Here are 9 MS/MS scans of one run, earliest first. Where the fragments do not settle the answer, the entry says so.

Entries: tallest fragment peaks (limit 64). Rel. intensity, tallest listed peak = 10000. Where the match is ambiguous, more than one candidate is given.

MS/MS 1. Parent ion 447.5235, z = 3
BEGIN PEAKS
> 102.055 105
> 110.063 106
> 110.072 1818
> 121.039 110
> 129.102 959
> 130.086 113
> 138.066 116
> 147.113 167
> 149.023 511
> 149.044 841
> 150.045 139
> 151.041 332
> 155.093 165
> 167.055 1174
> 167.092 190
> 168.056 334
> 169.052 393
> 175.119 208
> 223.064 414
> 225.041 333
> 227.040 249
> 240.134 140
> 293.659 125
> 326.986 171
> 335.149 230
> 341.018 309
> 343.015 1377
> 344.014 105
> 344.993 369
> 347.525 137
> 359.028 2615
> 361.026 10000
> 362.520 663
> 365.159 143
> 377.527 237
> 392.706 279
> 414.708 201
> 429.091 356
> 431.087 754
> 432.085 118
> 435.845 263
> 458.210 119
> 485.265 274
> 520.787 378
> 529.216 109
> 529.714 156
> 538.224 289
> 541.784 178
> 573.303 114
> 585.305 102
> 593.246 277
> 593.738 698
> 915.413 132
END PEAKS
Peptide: HQC(cam)SVH(cam)AEC(cam)R (very low, 30%); or HQC(cam)SVHAE(cam)C(cam)R (very low, 10%)
Precursor neutral mass: 1339.549 Da
Interpreted peaks for the leading candidate: imm(E) at 102.055; imm(H) at 110.072; y1+ at 175.119; y2+ at 335.149; y5++ at 365.159; y7++ at 458.210; y8-H2O++ at 529.216; y8-NH3++ at 529.714; y8++ at 538.224; y9-H2O++ at 593.246; y9-NH3++ at 593.738; y7+ at 915.413

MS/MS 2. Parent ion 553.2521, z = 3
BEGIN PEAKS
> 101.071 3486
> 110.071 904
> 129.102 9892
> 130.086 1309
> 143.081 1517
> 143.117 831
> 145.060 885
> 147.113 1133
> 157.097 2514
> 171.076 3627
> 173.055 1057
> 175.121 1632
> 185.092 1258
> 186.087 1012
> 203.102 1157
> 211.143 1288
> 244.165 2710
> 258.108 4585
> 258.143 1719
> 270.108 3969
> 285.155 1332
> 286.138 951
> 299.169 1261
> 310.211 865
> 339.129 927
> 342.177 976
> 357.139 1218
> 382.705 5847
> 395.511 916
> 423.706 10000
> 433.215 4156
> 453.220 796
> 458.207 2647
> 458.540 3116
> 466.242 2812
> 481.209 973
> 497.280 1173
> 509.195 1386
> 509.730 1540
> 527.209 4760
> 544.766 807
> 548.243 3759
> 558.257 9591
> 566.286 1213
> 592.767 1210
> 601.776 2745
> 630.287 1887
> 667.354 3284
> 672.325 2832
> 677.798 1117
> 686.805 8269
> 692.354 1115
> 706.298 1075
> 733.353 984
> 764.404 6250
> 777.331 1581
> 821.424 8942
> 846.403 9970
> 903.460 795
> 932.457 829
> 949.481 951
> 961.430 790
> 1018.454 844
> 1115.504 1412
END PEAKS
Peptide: DGIP(ox)GSPGDP(ox)GKDGGSGR (high, 90%)
PTMs: oxidation on P4 and oxidation on P10 | Precursor mass error: +0.3 ppm | Source protein: Collagen alpha-3(VI) chain (Col6a3, E9PWQ3) | Precursor neutral mass: 1656.734 Da
Interpreted peaks: a2+ at 145.060; b2+ at 173.055; y1+ at 175.121; int(P(ox)GS) at 258.108; a3+ at 258.143; int(PGD) at 270.108; b3+ at 286.138; int(P(ox)GK) at 299.169; int(SPGD) at 357.139; y9++ at 423.706; y5+ at 433.215; y15+++ at 458.207; y15+++ isotope at 458.540; y11++ at 509.730; int(P(ox)GSPGD) at 527.209; y6+ at 548.243; y12++ at 558.257; y13-H2O++ at 592.767; y13++ at 601.776; y14++ at 630.287; y15-H2O++ at 677.798; y15++ at 686.805; y8+ at 733.353; y9+ at 846.403; y10+ at 961.430; y11+ at 1018.454; y12+ at 1115.504

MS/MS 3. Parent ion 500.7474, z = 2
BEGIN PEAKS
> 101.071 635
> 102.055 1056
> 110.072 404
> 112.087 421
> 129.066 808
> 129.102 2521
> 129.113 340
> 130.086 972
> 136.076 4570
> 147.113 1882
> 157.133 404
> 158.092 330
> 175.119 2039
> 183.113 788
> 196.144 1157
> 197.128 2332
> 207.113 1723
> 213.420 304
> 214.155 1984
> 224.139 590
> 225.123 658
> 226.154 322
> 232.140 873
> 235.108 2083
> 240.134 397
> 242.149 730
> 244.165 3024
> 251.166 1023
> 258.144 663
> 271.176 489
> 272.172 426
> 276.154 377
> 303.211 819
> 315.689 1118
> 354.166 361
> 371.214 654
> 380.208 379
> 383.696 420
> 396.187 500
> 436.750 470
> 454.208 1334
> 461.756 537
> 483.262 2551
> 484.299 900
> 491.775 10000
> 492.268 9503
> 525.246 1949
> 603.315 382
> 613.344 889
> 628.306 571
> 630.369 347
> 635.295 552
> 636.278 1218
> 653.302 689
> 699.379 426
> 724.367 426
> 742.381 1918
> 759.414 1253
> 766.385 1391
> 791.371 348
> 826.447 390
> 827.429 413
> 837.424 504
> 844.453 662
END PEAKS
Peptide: YALQAC(triox)RK (high, 90%)
PTMs: trioxidation on C6 | Precursor mass error: -0.5 ppm | Source protein: Macrophage mannose receptor 1 (Mrc1, Q61830) | Precursor neutral mass: 999.480 Da
Interpreted peaks: imm(Q) at 101.071; imm(R-NH3) at 112.087; y1-H2O+ at 129.102; imm(R) at 129.113; y1-NH3+ at 130.086; imm(Y) at 136.076; y1+ at 147.113; a2+ at 207.113; b2+ at 235.108; y2+ at 303.211; y6++ at 383.696; y3+ at 454.208; y4+ at 525.246; y5-NH3+ at 636.278; y5+ at 653.302; y6+ at 766.385; y7+ at 837.424

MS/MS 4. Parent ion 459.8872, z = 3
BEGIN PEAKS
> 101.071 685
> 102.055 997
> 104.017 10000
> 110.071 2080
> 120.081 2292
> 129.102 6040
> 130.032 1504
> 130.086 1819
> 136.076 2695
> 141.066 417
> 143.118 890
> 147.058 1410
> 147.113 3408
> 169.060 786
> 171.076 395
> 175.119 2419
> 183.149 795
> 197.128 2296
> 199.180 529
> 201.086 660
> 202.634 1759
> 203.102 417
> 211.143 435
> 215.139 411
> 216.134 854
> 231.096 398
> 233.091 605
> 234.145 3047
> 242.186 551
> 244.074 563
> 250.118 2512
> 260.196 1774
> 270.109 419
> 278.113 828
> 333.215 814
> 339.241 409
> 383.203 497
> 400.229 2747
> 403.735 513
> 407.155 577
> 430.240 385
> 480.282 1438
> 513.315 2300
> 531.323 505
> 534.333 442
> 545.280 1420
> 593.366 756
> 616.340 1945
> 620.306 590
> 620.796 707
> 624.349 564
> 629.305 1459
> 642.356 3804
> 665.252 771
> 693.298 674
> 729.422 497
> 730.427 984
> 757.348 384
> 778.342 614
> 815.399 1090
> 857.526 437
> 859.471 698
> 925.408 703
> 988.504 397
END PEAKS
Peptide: C(pam)NTEEHIFVSK (moderate, 70%)
Precursor neutral mass: 1376.640 Da
Interpreted peaks: imm(E) at 102.055; imm(H) at 110.071; imm(F) at 120.081; y1-H2O+ at 129.102; y1-NH3+ at 130.086; a1+ at 147.058; y1+ at 147.113; y2-H2O+ at 216.134; y2+ at 234.145; y3+ at 333.215; y7++ at 430.240; y4+ at 480.282; y9++ at 545.280; y5+ at 593.366; y6+ at 730.427; y7+ at 859.471; y8+ at 988.504

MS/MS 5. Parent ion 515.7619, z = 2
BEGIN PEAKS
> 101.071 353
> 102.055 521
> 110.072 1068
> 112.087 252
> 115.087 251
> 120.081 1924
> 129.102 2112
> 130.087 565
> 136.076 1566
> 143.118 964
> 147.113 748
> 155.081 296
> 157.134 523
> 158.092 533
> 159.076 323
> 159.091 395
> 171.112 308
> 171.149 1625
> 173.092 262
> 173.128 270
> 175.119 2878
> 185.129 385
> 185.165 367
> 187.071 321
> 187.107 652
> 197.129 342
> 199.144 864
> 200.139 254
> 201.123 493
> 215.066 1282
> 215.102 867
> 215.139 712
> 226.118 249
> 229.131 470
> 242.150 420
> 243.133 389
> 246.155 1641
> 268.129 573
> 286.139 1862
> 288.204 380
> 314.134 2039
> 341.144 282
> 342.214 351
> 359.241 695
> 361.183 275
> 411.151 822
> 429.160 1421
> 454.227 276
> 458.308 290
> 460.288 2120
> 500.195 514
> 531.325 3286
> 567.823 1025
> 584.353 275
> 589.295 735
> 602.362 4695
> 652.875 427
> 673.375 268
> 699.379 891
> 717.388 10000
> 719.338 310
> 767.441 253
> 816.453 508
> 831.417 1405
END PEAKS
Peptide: (fo)-ADVDAATLAR (high, 90%)
PTMs: formylation on the N-terminus | Precursor mass error: +0.2 ppm | Source protein: Desmin (Des, P31001) | Precursor neutral mass: 1029.509 Da
Interpreted peaks: imm(R-NH3) at 112.087; int(AT-H2O) at 155.081; int(LA-CO) at 157.134; y1-NH3+ at 158.092; int(AT) at 173.092; y1+ at 175.119; int(LA) at 185.129; a2+ at 187.071; int(DV-CO) at 187.107; int(TL-H2O) at 197.129; b2+ at 215.066; int(DV) at 215.102; int(TL) at 215.139; y2-NH3+ at 229.131; y2+ at 246.155; a3+ at 286.139; b3+ at 314.134; y3-NH3+ at 342.214; y3+ at 359.241; b4-H2O+ at 411.151; b4+ at 429.160; y4+ at 460.288; b5+ at 500.195; y5+ at 531.325; y6-H2O+ at 584.353; y6+ at 602.362; y7-H2O+ at 699.379; y7+ at 717.388; y8+ at 816.453

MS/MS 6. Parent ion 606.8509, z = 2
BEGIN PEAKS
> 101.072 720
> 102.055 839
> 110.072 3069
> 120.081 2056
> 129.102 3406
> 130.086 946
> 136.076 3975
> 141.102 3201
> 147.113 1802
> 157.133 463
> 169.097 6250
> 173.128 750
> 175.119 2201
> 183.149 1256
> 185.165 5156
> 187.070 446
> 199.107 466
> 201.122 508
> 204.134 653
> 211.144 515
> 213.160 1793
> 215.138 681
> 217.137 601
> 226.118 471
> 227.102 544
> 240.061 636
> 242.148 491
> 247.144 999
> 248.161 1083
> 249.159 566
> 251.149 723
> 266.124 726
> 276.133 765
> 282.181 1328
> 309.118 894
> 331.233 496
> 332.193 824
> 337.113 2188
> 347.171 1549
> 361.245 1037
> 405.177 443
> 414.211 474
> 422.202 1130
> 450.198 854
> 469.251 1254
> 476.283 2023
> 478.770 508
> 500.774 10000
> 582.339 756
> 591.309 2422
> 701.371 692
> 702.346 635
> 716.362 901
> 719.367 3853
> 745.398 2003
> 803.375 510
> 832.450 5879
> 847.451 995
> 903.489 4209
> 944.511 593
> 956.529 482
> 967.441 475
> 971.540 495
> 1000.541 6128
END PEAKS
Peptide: LVPALQN(deam)SITR (very high, 99%)
PTMs: deamidation on N7 | Precursor mass error: -0.1 ppm | Source protein: Aldehyde dehydrogenase family 3 member B2 (Aldh3b2, E9Q3E1) | Precursor neutral mass: 1211.687 Da
Interpreted peaks: imm(Q) at 101.072; int(PA-CO) at 141.102; int(PA) at 169.097; int(SI-CO) at 173.128; y1+ at 175.119; a2+ at 185.165; int(SI) at 201.122; b2+ at 213.160; int(IT) at 215.138; int(LQ) at 242.148; int(PAL) at 282.181; y4+ at 476.283; y9++ at 500.774; y5+ at 591.309; y6-NH3+ at 702.346; y6+ at 719.367; y7+ at 832.450; y8+ at 903.489; y9+ at 1000.541

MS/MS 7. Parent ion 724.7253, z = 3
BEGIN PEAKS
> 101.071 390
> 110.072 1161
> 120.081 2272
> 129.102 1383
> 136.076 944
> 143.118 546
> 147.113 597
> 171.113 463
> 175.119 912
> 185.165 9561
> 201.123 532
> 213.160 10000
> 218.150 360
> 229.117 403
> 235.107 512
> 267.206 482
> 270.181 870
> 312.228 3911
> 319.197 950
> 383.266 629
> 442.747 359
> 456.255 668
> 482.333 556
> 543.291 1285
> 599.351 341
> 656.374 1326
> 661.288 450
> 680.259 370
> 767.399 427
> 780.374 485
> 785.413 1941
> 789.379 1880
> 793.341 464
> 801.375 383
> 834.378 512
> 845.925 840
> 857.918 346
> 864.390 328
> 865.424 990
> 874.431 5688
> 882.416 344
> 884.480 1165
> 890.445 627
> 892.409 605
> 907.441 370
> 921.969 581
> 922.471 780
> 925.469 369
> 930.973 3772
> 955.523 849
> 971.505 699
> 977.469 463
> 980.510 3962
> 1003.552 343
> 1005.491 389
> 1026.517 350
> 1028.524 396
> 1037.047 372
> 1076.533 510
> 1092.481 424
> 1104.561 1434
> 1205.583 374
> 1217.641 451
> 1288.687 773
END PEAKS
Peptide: VIVIGIGNSGGDLAVEISHTAK with a sodium ion in place of a proton (+21.982 Da) (unlocalised) (high, 90%)
Source protein: Flavin-containing monooxygenase 5 (Fmo5, P97872) | Precursor neutral mass: 2171.154 Da
Interpreted peaks: imm(H) at 110.072; y1-H2O+ at 129.102; int(IG-CO) at 143.118; y1+ at 147.113; int(IG) at 171.113; a2+ at 185.165; y2-NH3+ at 201.123; b2+ at 213.160; y2+ at 218.150; int(VE) at 229.117; int(VIG) at 270.181; b3+ at 312.228; y3+ at 319.197; int(IVIG) at 383.266; y8++ at 442.747; y4+ at 456.255; b5+ at 482.333; y5+ at 543.291; y6+ at 656.374; y7-H2O+ at 767.399; y16-H2O++ at 780.374; y7+ at 785.413; y16++ at 789.379; y17++ at 845.925; y18-H2O++ at 865.424; y18++ at 874.431; y8+ at 884.480; y19-H2O++ at 921.969; y19-H2O++ isotope at 922.471; y19++ at 930.973; y9+ at 955.523; y20-H2O++ at 971.505; y20++ at 980.510; y21++ at 1037.047; b12+ at 1104.561; b13+ at 1217.641; b14+ at 1288.687

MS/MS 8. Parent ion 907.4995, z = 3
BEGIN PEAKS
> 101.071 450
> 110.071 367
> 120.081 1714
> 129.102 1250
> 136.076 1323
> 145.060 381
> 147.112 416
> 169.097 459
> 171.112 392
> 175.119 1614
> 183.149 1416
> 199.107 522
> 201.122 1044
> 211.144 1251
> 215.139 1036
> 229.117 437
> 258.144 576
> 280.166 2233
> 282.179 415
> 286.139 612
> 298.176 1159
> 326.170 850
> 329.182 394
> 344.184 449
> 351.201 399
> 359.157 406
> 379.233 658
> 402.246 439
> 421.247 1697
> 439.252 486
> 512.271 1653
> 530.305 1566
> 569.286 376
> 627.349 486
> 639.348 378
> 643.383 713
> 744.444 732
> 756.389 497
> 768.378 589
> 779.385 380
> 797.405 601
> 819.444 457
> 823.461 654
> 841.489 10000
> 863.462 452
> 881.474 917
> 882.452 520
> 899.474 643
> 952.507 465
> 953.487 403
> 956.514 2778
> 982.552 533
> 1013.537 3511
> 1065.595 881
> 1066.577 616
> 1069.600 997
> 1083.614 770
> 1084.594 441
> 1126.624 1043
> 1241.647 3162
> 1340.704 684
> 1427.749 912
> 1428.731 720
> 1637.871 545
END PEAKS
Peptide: EITINQSLLAPLSVDID(cam)PTIQQVR (low, 45%); or EITINQSLLAPLSVD(cam)IDPTIQQVR (very low, 25%)
Precursor neutral mass: 2719.477 Da
Interpreted peaks for the leading candidate: imm(Q) at 101.071; int(AP) at 169.097; int(PT-CO) at 171.112; y1+ at 175.119; int(PL-CO) at 183.149; int(PT) at 199.107; int(SL) at 201.122; int(PL) at 211.144; a2+ at 215.139; int(DI) at 229.117; int(ID(cam)-CO) at 258.144; int(PLS-H2O) at 280.166; int(LAP) at 282.179; int(ID(cam)) at 286.139; int(PLS) at 298.176; b3-H2O+ at 326.170; int(TIN) at 329.182; b3+ at 344.184; y3+ at 402.246; y7++ at 421.247; b4-H2O+ at 439.252; int(PLSVD) at 512.271; y4+ at 530.305; y5+ at 643.383; y6+ at 744.444; b7-H2O+ at 768.378; y14++ at 819.444; y7+ at 841.489; b8-H2O+ at 881.474; b8-NH3+ at 882.452; b8+ at 899.474; y8+ at 1013.537; b10-H2O+ at 1065.595; b10-NH3+ at 1066.577; b10+ at 1083.614; y9+ at 1126.624; y10+ at 1241.647; y11+ at 1340.704; y12+ at 1427.749; y14+ at 1637.871

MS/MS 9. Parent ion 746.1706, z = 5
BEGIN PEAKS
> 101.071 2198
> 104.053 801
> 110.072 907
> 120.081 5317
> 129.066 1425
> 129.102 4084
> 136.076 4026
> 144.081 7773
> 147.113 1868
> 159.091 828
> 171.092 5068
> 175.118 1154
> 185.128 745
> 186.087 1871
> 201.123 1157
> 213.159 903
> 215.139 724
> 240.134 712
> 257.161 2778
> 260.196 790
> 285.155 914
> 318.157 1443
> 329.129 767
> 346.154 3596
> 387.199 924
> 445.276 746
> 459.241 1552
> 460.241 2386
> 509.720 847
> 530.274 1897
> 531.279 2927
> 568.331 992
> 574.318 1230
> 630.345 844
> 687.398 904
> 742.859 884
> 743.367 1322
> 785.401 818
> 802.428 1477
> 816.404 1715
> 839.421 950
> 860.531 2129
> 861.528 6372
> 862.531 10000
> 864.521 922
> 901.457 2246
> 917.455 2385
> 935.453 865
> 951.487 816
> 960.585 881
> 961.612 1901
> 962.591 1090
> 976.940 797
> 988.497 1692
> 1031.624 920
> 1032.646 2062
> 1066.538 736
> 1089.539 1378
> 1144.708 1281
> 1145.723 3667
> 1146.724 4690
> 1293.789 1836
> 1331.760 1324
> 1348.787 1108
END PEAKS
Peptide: FQSSAVMALQEASEAYLVGLFEDTNLC(cam)AIH(cam)AKR (very low, 25%); or FQSSAVMALQEASEAYLVGLFEDTNLC(cam)AIHAK(cam)R (very low, 10%)
Precursor neutral mass: 3725.817 Da
Interpreted peaks for the leading candidate: imm(Q) at 101.071; imm(M) at 104.053; imm(H) at 110.072; imm(F) at 120.081; imm(Y) at 136.076; y1+ at 175.118; y4+ at 568.331; y12++ at 742.859; y12++ isotope at 743.367; y13++ at 816.404; y15++ at 901.457; b9-H2O+ at 917.455; b9+ at 935.453

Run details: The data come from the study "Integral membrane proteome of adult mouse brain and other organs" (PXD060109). Sample organism: Mus musculus. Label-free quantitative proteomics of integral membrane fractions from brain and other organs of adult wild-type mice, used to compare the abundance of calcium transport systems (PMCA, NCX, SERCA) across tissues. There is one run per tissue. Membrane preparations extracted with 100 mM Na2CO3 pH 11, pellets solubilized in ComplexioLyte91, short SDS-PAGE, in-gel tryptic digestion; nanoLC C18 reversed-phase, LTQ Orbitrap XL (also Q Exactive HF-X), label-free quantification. Peptides were generated by digestion with trypsin.